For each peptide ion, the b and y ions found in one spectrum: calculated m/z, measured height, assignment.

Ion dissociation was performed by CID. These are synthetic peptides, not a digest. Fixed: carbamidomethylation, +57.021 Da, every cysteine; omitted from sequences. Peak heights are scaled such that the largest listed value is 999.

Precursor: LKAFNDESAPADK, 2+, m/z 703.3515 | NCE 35
242.186 125 b2
262.140 68 y2
313.223 55 b3
333.177 35 y3
345.184 2 b6²⁺
359.174 5 y7²⁺
430.230 543 y4
453.222 7 b8²⁺
460.292 55 b4
473.709 4 y9²⁺
501.267 95 y5
537.267 3 b10²⁺
572.785 12 b11²⁺
574.335 49 b5
582.762 9 y11²⁺
588.299 181 y6
630.299 21 b12²⁺
646.810 269 y12²⁺
689.362 169 b6
717.341 191 y7
818.404 69 b7
832.368 158 y8
905.436 62 b8
946.411 290 y9
976.473 425 b9
1073.526 13 b10
1093.480 381 y10
1144.563 70 b11
1164.517 999 y11
1259.590 191 b12

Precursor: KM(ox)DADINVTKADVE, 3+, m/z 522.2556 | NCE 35
148.060 22 y1
196.086 1 b3²⁺
247.129 18 y2
276.138 9 b2
281.148 1 y5²⁺
289.118 1 b5²⁺
331.671 44 y6²⁺
362.156 7 y3
381.206 65 y7²⁺
391.165 4 b3
402.681 98 b7²⁺
433.193 16 y4
438.227 231 y8²⁺
452.216 589 b8²⁺
462.202 7 b4
494.769 59 y9²⁺
502.740 75 b9²⁺
552.283 3 y10²⁺
561.288 83 y5
566.787 20 b10²⁺
577.229 81 b5
602.306 32 b11²⁺
645.315 26 y12²⁺
659.819 81 b12²⁺
662.336 588 y6
690.313 102 b6
709.353 999 b13²⁺
718.832 16 y13²⁺
761.404 99 y7
804.356 206 b7
875.447 25 y8
903.424 16 b8
988.531 2 y9
1004.472 7 b9
1174.595 1 y11
1203.604 1 b11
1289.622 1 y12

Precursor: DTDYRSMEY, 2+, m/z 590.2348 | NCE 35
182.081 322 y1
217.082 100 b2
311.124 180 y2
326.140 12 b5²⁺
332.109 82 b3
343.152 18 y5²⁺
435.177 144 b7²⁺
442.164 90 y3
482.197 132 y7²⁺
495.172 80 b4
499.698 961 b8²⁺
529.196 125 y4
532.721 60 y8²⁺
651.273 166 b5
685.297 171 y5
738.305 77 b6
848.361 161 y6
869.346 690 b7
963.388 389 y7
998.388 999 b8
1064.435 1 y8

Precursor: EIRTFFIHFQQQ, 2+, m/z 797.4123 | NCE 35
243.134 2 b2
275.135 42 y2
399.235 41 b3
403.194 52 y3
454.255 13 b7²⁺
474.240 8 y7²⁺
500.283 26 b4
522.785 84 b8²⁺
550.262 107 y4
596.319 140 b9²⁺
598.298 10 y9²⁺
647.351 142 b5
660.348 376 b10²⁺
676.349 65 y10²⁺
687.321 545 y5
724.378 999 b11²⁺
732.891 286 y11²⁺
794.420 2 b6
800.405 3 y6
907.504 715 b7
947.473 61 y7
1044.562 493 b8
1094.542 31 y8
1191.631 302 b9
1195.589 40 y9
1319.690 137 b10
1351.691 13 y10
1447.748 6 b11

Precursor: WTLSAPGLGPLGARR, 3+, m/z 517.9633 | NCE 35
166.114 2 y2²⁺
175.119 20 y1
230.143 5 y4²⁺
288.134 195 b2
331.220 5 y2
335.211 9 y6²⁺
363.722 58 y7²⁺
401.218 24 b3
402.257 25 y3
420.264 12 y8²⁺
448.775 30 y9²⁺
459.279 7 y4
488.250 31 b4
497.301 617 y10²⁺
532.820 191 y11²⁺
559.287 18 b5
572.363 2 y5
576.336 504 y12²⁺
632.878 999 y13²⁺
656.340 32 b6
669.415 155 y6
683.402 168 y14²⁺
689.385 21 b14²⁺
713.362 5 b7
726.437 15 y7
826.446 1 b8
839.521 2 y8
883.467 1 b9
896.542 1 y9
1221.663 1 b13

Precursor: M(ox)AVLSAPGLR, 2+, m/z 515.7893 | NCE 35
175.119 14 y1
219.080 196 b2
257.161 1 y5²⁺
288.203 6 y2
318.148 592 b3
345.224 10 y3
357.219 6 y7²⁺
406.753 9 y8²⁺
431.232 200 b4
442.272 263 y9²⁺
442.277 263 y4
513.314 1 y5
518.264 1 b5
589.301 89 b6
600.346 557 y6
686.354 3 b7
713.430 999 y7
743.376 1 b8
812.499 220 y8
856.460 14 b9
883.536 13 y9

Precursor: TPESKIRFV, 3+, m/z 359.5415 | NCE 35
118.086 2 y1
199.108 27 b2
211.132 1 y3²⁺
265.155 5 y2
267.674 26 y4²⁺
272.142 9 b5²⁺
328.150 26 b3
331.721 9 y5²⁺
375.237 113 y6²⁺
406.735 3 b7²⁺
415.182 4 b4
421.256 26 y3
439.758 131 y7²⁺
480.269 30 b8²⁺
488.285 999 y8²⁺
534.340 30 y4
543.277 11 b5
656.361 1 b6
662.435 2 y5
749.467 14 y6
878.509 1 y7

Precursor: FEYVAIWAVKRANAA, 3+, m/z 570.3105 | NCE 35
161.092 1 y2
275.135 1 y3
277.118 116 b2
315.688 1 y6²⁺
346.172 1 y4
365.222 2 y7²⁺
400.741 6 y8²⁺
440.182 29 b3
493.780 12 y9²⁺
502.273 8 y5
539.250 15 b4
550.322 23 y10²⁺
585.841 76 y11²⁺
604.329 1 b10²⁺
610.287 4 b5
630.368 4 y6
635.375 92 y12²⁺
682.380 4 b11²⁺
716.907 665 y13²⁺
717.898 999 b12²⁺
723.371 4 b6
729.437 5 y7
774.920 87 b13²⁺
781.428 111 y14²⁺
800.474 5 y8
810.438 43 b14²⁺
909.451 2 b7
980.488 2 b8
986.553 3 y9
1079.556 1 b9
1099.637 1 y10
1170.674 1 y11
1207.651 1 b10
1269.743 1 y12

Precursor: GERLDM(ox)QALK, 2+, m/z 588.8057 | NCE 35
187.071 15 b2
260.197 115 y2
286.145 3 b5²⁺
303.668 2 y5²⁺
331.234 72 y3
343.172 63 b3
359.663 12 b6²⁺
361.181 7 y6²⁺
417.723 5 y7²⁺
423.692 50 b7²⁺
456.257 29 b4
459.211 181 b8²⁺
459.293 181 y4
495.774 267 y8²⁺
515.753 56 b9²⁺
560.295 26 y9²⁺
571.283 999 b5
606.328 409 y5
718.319 63 b6
721.355 48 y6
834.439 62 y7
846.377 92 b7
917.415 403 b8
990.540 2 y8
1030.499 559 b9